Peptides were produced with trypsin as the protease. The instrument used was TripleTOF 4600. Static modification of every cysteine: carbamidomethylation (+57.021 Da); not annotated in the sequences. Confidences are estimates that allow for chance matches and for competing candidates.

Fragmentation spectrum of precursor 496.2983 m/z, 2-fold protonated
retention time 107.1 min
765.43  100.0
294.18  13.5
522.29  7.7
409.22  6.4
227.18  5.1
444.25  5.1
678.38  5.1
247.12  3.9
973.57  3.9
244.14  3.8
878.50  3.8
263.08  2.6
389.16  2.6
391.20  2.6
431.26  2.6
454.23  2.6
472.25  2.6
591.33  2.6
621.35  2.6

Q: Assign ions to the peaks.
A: 294.18 [y2] | 409.22 [y3] | 522.29 [y4] | 678.38 [y6] | 765.43 [y7] | 878.50 [y8] | 227.18 [b2] | 391.20 [y3-H2O]

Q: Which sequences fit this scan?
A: LISGVLDFK (prob. 99%)

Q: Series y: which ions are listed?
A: y2, y3, y4, y6, y7 and y8.